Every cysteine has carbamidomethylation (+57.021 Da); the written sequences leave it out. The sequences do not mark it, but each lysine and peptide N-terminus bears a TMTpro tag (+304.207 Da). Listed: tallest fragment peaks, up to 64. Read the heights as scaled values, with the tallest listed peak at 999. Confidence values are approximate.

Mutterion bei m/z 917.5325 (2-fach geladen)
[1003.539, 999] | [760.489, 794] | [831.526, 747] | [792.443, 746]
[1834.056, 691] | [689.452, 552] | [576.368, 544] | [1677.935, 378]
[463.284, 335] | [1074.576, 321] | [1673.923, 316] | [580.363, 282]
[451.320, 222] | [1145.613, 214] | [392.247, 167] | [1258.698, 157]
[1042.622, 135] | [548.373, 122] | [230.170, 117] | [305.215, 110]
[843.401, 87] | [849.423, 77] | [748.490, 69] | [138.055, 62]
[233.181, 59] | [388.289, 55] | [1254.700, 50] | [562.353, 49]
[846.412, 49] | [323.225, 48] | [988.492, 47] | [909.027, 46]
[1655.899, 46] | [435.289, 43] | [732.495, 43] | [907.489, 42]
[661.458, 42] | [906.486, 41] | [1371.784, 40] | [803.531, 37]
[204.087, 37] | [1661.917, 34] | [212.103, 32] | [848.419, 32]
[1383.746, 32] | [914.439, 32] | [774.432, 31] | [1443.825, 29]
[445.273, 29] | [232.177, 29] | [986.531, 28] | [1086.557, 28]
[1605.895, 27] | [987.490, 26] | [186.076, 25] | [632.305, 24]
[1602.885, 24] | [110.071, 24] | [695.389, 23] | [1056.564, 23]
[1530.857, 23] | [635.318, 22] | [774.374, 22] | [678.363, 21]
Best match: SAILAAPNPDEK
Assignment confidence: almost certain
Close rivals: n/a
Modified residues: only the fixed ones | Elemental formula: C69[13C]14H138N16[15N]4O25 | Mass error: +0.6 ppm | Share of listed intensity explained: 81% | Bonds covered: 11 of 11 | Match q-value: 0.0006 | Protein: Syntaxin-1B (Stx1b, P61265) | Protein positions: 58-69 | Taxon: Rattus norvegicus | Neutral mass: 1833.050 Da | Order not fixed by the main ion series: none
Explained peaks:
internal-PN	212.103
cleaved tag	305.215
b1	392.247
a2	435.289
b2-18	445.273
y1	451.320
b2	463.284
a3	548.373
y2-18	562.353
b3	576.368
y2	580.363
a4	661.458
y3-17	678.363
b4	689.452
y3	695.389
a5	732.495
b5	760.489
y4-18	774.432
y4	792.443
a6	803.531
b6	831.526
y5	906.486
y5 M+1	907.489
precursor-17^2	909.027
y6	1003.539
b8	1042.622
y7-18	1056.564
y7	1074.576
y8	1145.613
b10	1254.700
y9	1258.698
y10	1371.784
b11	1383.746
precursor	1834.056

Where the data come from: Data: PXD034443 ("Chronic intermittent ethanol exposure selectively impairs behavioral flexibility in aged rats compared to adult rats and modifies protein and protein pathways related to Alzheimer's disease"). Species: Rattus norvegicus. Conditions of this sample: material: hippocampus; time: young adult (8 weeks old at start); tmt mix: ethanol gavage and water gavage rats; fraction: 4. Proteins were cut into peptides with trypsin. Data acquired on Q Exactive HF.